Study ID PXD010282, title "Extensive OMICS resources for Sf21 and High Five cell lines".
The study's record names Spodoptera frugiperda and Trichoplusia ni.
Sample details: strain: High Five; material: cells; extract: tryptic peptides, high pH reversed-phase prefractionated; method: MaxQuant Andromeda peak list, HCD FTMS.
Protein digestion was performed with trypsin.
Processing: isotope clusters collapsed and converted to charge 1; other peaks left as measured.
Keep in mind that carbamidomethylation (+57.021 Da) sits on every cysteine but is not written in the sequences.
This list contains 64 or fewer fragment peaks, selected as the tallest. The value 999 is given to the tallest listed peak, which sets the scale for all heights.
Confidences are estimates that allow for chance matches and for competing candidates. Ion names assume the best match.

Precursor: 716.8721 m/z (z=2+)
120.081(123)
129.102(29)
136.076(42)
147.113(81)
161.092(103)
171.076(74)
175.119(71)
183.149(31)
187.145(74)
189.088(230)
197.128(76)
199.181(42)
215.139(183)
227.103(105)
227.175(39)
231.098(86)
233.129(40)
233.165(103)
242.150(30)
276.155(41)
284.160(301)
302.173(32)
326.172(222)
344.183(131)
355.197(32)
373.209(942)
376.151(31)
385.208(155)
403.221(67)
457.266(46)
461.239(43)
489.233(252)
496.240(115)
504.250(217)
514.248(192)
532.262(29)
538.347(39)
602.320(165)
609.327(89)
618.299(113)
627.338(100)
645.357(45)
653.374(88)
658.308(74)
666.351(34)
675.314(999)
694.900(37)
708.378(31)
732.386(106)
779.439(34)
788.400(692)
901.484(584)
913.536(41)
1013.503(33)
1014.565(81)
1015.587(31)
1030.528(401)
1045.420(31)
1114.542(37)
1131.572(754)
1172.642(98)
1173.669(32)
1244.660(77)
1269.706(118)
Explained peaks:
ion	m/z
y1	147.113
y2	276.155
y3	373.209
y4	504.250
y5	618.299
y6	675.314
y7	788.400
y8	901.484
y9	1030.528
y10	1131.572
y11	1244.660
b2	189.088
b3	302.173
b4	403.221
b5	532.262
y1-H2O	129.102
y3-H2O	355.197
y9-NH3	1013.503
y10-NH3	1114.542
b2-H2O	171.076
b3-H2O	284.160
b4-H2O	385.208
b5-H2O	514.248
b6-H2O	627.338
a2	161.092
internal TL-CO	187.145
internal TL-H2O	197.128
internal LL-CO	199.181
internal TL	215.139
internal PE	227.103
internal LL	227.175
internal TE	231.098
internal LTE-H2O	326.172
internal LTE	344.183
internal LTEL	457.266
Possible identities:
1) STLTELLGNMPEK (secure)
Chemical formula: C61H105N15O22S | Theoretical neutral mass: 1431.7279 Da | Precursor mass error: +1.2 ppm | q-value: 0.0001 | Species: Trichoplusia ni